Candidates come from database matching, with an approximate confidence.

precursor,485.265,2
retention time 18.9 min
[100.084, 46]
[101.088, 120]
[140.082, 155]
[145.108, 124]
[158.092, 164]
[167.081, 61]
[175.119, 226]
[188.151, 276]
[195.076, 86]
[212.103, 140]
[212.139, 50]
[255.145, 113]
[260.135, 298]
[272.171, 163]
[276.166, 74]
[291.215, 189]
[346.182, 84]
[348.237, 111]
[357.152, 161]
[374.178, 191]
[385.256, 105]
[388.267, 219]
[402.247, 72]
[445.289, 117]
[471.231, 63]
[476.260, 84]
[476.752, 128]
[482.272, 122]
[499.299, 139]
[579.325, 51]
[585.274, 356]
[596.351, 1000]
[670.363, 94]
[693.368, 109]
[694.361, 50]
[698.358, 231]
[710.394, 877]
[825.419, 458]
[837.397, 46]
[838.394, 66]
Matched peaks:
m/z 175.119: y1
m/z 272.171: y2
m/z 385.256: y3
m/z 499.299: y4
m/z 596.351: y5
m/z 710.394: y6
m/z 260.135: b1
m/z 374.178: b2
m/z 471.231: b3
m/z 585.274: b4
m/z 698.358: b5
m/z 158.092: y1-17
m/z 255.145: y2-17
m/z 482.272: y4-17
m/z 579.325: y5-17
m/z 693.368: y6-17
m/z 357.152: b2-17
m/z 346.182: a2
m/z 670.363: a5
m/z 476.260: precursor-18(2+)
m/z 476.752: precursor-17(2+)
m/z 212.103: internal NP
m/z 145.108: intact tag
Proposed peptides: {"(itraq4)-DNPNLPR": 0.99}
Elemental formula: C38[13C]3H68N13[15N]O13
Bond coverage: 6 of 6
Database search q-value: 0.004
From protein: Albumin (ALB, P02768)
Residues: 132-138

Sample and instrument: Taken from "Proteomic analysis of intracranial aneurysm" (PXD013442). The analysed material came from Homo sapiens. Recorded for this sample: material: brain vessel tissue; groups in itraq mix: control and three intracranial aneurysm subgroups (pooled). Protease for the digest: trypsin. How were the spectra acquired? On LTQ Orbitrap, using HCD.